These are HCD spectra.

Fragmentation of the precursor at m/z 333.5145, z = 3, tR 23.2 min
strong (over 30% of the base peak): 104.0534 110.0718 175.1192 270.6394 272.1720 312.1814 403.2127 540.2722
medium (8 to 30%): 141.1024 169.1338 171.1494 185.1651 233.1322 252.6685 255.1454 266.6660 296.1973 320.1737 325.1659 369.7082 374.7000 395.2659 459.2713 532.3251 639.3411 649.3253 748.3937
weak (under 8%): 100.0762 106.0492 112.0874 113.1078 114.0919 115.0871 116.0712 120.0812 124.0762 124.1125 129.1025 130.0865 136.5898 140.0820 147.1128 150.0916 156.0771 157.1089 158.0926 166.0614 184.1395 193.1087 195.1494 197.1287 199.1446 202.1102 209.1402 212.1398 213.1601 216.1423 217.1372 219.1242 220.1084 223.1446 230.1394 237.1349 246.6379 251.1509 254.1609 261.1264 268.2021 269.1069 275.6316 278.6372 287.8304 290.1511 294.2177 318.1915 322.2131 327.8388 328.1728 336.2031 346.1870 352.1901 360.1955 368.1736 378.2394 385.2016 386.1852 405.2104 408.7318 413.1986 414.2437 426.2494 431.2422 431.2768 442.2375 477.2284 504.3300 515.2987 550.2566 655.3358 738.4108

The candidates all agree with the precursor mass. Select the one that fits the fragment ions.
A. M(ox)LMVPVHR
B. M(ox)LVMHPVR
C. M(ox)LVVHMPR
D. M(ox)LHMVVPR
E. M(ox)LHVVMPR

Candidate C. b and y ions matched in the spectrum: 6 for A, 8 for B, 14 for C, 7 for D and 9 for E.

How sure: high
Peak assignments:
175.1192 → y1
272.1720 → y2
136.5898 → y2²⁺
403.2127 → y3
202.1102 → y3²⁺
540.2722 → y4
270.6394 → y4²⁺
639.3411 → y5
320.1737 → y5²⁺
738.4108 → y6
369.7082 → y6²⁺
426.2494 → y7²⁺
261.1264 → b2
360.1955 → b3
157.1089 → y1-H2O
158.0926 → y1-NH3
254.1609 → y2-H2O
255.1454 → y2-NH3
385.2016 → y3-H2O
386.1852 → y3-NH3
197.1287 → b2-CH4SO
296.1973 → b3-CH4SO
395.2659 → b4-CH4SO
532.3251 → b5-CH4SO
233.1322 → a2
312.1814 → precursor-CH4SO³⁺
327.8388 → precursor-NH3³⁺
171.1494 → internal VV-CO
185.1651 → internal LV-CO
199.1446 → internal VV
209.1402 → internal VH-CO
213.1601 → internal LV
237.1349 → internal VH
269.1069 → internal HM
336.2031 → internal VVH
368.1736 → internal VHM
104.0534 → Imm-M
110.0718 → Imm-H
112.0874 → Imm-R-NH3